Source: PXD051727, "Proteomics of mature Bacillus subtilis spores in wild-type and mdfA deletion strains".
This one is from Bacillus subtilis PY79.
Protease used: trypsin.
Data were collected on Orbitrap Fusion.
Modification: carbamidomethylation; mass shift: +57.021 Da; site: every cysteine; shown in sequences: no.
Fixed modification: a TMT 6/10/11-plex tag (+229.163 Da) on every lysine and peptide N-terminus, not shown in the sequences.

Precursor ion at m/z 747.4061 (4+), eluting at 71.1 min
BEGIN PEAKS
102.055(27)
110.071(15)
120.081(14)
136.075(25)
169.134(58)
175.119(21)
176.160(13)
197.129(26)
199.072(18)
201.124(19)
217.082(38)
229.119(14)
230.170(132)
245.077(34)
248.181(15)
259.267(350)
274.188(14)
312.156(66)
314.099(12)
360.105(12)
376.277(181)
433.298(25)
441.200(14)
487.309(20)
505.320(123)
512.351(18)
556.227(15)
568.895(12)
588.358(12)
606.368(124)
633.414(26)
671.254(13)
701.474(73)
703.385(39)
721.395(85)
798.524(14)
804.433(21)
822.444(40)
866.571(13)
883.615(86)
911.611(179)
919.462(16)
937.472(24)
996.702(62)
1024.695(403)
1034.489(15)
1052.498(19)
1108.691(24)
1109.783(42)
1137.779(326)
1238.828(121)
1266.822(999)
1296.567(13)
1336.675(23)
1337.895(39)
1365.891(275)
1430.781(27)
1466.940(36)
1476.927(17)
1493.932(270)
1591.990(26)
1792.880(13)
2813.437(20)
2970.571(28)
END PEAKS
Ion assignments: 102.055 = E immonium; 169.134 = int. PV-CO; 197.129 = int. PV; 199.072 = int. DT-H2O; 201.124 = int. EV-CO; 217.082 = int. DT; 229.119 = int. EV; 230.170 = tag ion; 245.077 = int. DE; 312.156 = int. PVD; 360.105 = int. DED; 376.277 = y1; 441.200 = int. EPVD; 487.309 = y2-H2O; 505.320 = y2; 556.227 = int. PVDED; 588.358 = y3-H2O; 606.368 = y3; 671.254 = int. PVDEDD; 701.474 = b2; 703.385 = y4-H2O; 721.395 = y4; 798.524 = b3; 804.433 = y5-H2O; 822.444 = y5; 883.615 = a4; 911.611 = b4; 919.462 = y6-H2O; 937.472 = y6; 996.702 = a5; 1024.695 = b5; 1034.489 = y7-H2O; 1052.498 = y7; 1109.783 = a6; 1137.779 = b6; 1238.828 = a7; 1266.822 = b7; 1296.567 = y9; 1337.895 = a8; 1365.891 = b8; 1476.927 = b9-H2O; 1591.990 = b10
Possible sequences:
  NKPILLEVEPVDEDDTDTEK	confident, 99%
Molecular formula: C122[13C]12H219N26[15N]3O46; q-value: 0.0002; Protein match: Putative acetyltransferase YjbC (yjbC, O31601); Precursor neutral mass: 2985.595 Da; Order taken from the database: N1-K2, E9-P10, D12-E13